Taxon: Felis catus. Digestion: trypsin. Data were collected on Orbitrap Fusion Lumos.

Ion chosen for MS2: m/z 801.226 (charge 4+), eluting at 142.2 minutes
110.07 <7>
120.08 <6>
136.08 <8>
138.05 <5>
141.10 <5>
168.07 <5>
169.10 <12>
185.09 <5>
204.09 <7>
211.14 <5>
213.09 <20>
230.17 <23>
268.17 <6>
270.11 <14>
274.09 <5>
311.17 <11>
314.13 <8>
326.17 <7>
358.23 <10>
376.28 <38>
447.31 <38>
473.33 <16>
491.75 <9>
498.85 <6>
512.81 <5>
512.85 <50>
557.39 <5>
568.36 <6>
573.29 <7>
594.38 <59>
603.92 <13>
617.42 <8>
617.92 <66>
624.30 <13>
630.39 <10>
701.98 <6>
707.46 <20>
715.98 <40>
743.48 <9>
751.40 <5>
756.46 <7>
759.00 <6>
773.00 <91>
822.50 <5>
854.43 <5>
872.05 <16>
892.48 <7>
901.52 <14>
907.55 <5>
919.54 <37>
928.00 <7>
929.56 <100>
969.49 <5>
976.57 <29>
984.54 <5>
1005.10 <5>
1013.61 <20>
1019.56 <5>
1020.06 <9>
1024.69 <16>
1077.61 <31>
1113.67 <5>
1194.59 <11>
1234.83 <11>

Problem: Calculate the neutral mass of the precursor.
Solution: It comes to 3200.875 Da, via (m/z − 1.00728) × 4.

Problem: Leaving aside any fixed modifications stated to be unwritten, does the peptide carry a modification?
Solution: Yes, modified as follows: a TMT 6/10/11-plex tag on the N-terminus, a TMT 6/10/11-plex tag on K6 and a TMT 6/10/11-plex tag on K25.

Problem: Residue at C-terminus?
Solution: K (lysine).

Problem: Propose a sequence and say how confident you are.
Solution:
1. [TMT6plex]-GAPLVK[TMT6plex]PLPVNPTDPAVTGPDIFAK[TMT6plex]: 0.99

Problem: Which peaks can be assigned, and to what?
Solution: F immonium = 120.08; int(AP-CO) = 141.10; int(AP) = 169.10; int(DP-CO) = 185.09; int(PL) = 211.14; int(DP) = 213.09; cleaved tag = 230.17; int(PAV) = 268.17; int(GPD) = 270.11; int(PVN) = 311.17; int(PTD) = 314.13; int(PDI) = 326.17; b2 = 358.23; y1 = 376.28; y2 = 447.31; b6(2+) = 512.85; b4 = 568.36; y3 = 594.38; b8(2+) = 617.92; int(PVNPTD) = 624.30; y4 = 707.46; b10(2+) = 715.98; b11(2+) = 773.00; y5 = 822.50; b13(2+) = 872.05; y6 = 919.54; b14(2+) = 929.56; y7 = 976.57; y17(2+) = 984.54; b16-NH3(2+) = 1005.10; b16(2+) = 1013.61; b6 = 1024.69; y8 = 1077.61; b18(2+) = 1113.67; b8 = 1234.83

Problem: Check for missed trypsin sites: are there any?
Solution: Missed sites: 0.

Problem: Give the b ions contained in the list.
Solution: b2, b4, b6, b8, b10, b11, b13, b14, b16 and b18.

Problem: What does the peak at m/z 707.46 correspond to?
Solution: m/z 707.46 is labelled y4, which refers to the last 4 residues (IFAK), charge 1+.